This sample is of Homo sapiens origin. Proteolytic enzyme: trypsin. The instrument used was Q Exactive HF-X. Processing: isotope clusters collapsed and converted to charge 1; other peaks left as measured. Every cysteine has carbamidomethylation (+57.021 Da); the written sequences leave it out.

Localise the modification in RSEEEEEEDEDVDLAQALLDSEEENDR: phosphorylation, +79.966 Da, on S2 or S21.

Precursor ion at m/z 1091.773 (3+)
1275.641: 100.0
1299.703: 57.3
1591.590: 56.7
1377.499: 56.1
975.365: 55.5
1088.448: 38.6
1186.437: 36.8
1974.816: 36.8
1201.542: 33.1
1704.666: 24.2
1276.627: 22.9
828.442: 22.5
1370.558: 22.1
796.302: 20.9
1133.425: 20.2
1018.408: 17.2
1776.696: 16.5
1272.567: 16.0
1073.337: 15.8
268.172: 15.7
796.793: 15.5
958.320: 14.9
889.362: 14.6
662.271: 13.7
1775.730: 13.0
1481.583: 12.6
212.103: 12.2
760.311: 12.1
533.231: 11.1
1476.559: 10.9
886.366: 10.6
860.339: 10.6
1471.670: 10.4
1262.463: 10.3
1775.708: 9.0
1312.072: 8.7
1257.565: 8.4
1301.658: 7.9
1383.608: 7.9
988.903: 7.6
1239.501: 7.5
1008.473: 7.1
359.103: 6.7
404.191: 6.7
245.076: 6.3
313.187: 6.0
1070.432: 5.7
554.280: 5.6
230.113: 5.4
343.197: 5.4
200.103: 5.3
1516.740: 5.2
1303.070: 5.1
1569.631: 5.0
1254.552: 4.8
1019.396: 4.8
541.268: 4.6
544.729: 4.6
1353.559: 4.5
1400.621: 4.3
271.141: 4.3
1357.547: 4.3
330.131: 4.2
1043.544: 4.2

The site of modification is S21; the peptide is RSEEEEEEDEDVDLAQALLDS[Phospho]EEENDR. A modification at S21 accounts for y9 at 1186.437, b11 at 1377.499 and b13 at 1591.590, whereas one at S2 does not.

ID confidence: almost certain
Peak labels:
1591.59,b13
1377.50,b11
975.37,y8-H3PO4
1088.45,y9-H3PO4
1186.44,y9
1974.82,b17
1201.54,y10-H3PO4
1704.67,b14
1370.56,y11
796.30,b13++
1133.43,b9
1018.41,b8
1776.70,b15 isotope
1272.57,y11-H3PO4
1073.34,y8
958.32,y7
889.36,b7
662.27,y5
1481.58,y12-NH3
760.31,b6
533.23,y4
1476.56,b12
860.34,y7-H3PO4
1471.67,y13-H3PO4
1262.46,b10
1775.71,b15
404.19,y3
245.08,internal-ED
313.19,internal-LAQ
200.10,internal-AQ
1569.63,y13
544.73,y9-H3PO4++
1400.62,y12-H3PO4
271.14,internal-AQA
330.13,internal-DVD